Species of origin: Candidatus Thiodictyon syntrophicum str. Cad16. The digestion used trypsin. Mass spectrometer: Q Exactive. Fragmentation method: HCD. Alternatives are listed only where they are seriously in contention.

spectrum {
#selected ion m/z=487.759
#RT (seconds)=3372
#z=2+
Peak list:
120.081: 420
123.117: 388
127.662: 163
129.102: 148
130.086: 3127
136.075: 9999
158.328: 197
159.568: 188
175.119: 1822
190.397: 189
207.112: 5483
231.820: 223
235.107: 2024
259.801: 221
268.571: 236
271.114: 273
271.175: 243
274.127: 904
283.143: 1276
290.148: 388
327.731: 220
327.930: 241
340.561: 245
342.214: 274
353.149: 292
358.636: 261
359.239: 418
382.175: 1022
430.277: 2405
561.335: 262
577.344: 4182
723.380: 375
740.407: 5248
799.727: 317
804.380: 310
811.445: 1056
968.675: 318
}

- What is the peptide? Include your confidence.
  YAYFAALR
ID confidence: 0.99

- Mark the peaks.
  {"136.075": "immonium Y", "207.112": "a2+", "740.407": "y6+", "577.344": "y5+", "430.277": "y4+", "235.107": "b2+", "175.119": "y1+", "811.445": "y7+", "382.175": "internal AYF", "120.081": "immonium F", "359.239": "y3+", "290.148": "internal FAA", "723.380": "y6-NH3+", "342.214": "y3-NH3+", "271.175": "y2-NH3+"}

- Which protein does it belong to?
  SHOCT domain-containing protein (THSYN_26850, A0A2K8UF56), residues 149 to 156.

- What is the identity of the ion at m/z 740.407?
  The signal at m/z 740.407 is annotated y6+: the last 6 residues (YFAALR), charge 1+.

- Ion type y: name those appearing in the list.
  y1, y3, y4, y5, y6 and y7.

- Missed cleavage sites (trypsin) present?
  Zero missed sites.